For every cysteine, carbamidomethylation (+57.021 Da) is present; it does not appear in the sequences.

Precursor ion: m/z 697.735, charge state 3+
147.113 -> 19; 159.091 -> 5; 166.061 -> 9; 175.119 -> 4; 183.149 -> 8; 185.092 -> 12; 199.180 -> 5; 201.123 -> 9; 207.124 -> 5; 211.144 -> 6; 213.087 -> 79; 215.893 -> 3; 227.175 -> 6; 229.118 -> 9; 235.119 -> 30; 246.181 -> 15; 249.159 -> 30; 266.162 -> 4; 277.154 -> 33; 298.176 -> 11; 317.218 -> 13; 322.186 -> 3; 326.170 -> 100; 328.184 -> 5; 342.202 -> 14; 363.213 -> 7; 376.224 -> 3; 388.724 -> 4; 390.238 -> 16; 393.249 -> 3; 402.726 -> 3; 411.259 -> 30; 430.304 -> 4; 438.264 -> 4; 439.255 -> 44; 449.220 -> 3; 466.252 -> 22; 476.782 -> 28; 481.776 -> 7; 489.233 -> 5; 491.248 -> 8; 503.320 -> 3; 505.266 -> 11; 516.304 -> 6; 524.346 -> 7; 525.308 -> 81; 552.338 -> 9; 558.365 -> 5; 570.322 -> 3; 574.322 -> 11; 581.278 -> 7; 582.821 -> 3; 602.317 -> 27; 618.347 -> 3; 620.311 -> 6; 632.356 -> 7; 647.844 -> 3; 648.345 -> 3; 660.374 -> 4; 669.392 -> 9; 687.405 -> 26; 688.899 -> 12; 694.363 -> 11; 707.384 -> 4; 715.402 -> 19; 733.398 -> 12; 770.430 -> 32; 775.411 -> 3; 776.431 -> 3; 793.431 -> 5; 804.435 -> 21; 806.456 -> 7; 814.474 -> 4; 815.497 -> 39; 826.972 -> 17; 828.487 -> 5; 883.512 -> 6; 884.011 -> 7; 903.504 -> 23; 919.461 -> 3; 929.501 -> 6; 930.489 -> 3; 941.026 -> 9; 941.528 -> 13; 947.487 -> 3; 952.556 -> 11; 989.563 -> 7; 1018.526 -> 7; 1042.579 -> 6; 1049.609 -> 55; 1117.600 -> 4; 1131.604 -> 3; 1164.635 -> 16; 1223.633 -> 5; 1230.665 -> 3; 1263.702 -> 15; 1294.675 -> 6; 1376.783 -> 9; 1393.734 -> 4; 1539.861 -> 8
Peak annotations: y1 147.113, y2 246.181, y3 317.218, y4 430.304, y5 558.365, y6 687.405, y7 815.497, y8 952.556, y8++ 476.782, y9 1049.609, y9++ 525.308, y10 1164.635, y10++ 582.821, y11 1263.702, y11++ 632.356, y12 1376.783, y12++ 688.899, y13 1539.861, y13++ 770.430, y14++ 826.972, y15++ 883.512, y16++ 941.026, b2 211.144, b3 326.170, b4 439.255, b5 552.338, b6 715.402, b7 828.487, b9 1042.579, y6-H2O 669.392, y9-H2O++ 516.304, a2 183.149, a3 298.176, a4 411.259, a5 524.346, internal PD-CO 185.092, internal II-CO 199.180, internal DI-CO 201.123, internal PH-CO 207.124, internal PD 213.087, internal II 227.175, internal DI 229.118, internal PH 235.119, internal IY-CO 249.159, internal HK 266.162, internal IY 277.154, internal IVD 328.184, internal DII 342.202, internal PHK 363.213, internal YIV 376.224, internal IIY 390.238, internal YIVD 491.248, internal IIYI 503.320, internal DIIY 505.266, internal PDIIY 602.317, internal PHKEQ 620.311, internal PHKEQI 733.398, y15++ isotope 884.011, y16++ isotope 941.528
Matches:
- IPDIIYIVDPHKEQIAVK, 99%
Formula: C98H159N23O27 | Theoretical neutral mass: 2090.1776 Da | Bonds covered: 16 of 17 | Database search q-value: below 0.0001 | Source protein: Small ribosomal subunit protein uS2 (rpsB, Q8DS11) | Location: 157-174 | Species: Streptococcus mutans | Measured neutral mass: 2090.183 Da | Stretches of unproven order: I1-P2

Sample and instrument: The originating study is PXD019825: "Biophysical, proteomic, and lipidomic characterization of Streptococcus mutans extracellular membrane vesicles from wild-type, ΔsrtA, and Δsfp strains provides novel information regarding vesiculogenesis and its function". Sample from Streptococcus mutans serotype C. Conditions of this sample: material: cytoplasmic membrane; medium: Terleckyj defined medium; genotype: srtA deletion. The protease used was trypsin. What were the spectra measured on? Q Exactive HF.